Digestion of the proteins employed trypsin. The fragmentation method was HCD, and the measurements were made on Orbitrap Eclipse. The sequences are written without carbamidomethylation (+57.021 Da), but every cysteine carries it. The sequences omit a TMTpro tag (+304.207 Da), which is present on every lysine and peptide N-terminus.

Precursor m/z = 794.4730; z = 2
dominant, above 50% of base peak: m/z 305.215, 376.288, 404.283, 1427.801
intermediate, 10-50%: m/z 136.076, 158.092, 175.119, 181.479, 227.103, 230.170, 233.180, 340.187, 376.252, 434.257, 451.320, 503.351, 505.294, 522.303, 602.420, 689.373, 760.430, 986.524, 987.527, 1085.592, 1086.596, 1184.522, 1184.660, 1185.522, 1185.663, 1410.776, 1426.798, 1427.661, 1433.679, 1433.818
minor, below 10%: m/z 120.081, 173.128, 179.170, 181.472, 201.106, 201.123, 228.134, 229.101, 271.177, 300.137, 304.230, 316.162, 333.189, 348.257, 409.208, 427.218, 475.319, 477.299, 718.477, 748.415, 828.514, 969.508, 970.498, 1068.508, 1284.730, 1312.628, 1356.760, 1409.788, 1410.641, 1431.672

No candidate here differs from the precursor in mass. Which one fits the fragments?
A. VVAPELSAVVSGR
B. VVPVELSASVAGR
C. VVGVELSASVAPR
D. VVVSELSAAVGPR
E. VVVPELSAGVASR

Option E. Matched b and y fragment ions: 5 for A, 7 for B, 5 for C, 7 for D and 10 for E.

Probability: 99%
Peak assignments:
y1-17: 158.092
y1: 175.119
int. AGV: 228.134
whole tag: 305.215
y3-17: 316.162
y3: 333.189
int. PEL: 340.187
a1: 376.288
b1: 404.283
int. PELS: 427.218
b2: 503.351
b3: 602.420
y8: 760.430
b5: 828.514
y10-17: 969.508
y10: 986.524
y11: 1085.592
y11 13C: 1086.596
y12: 1184.660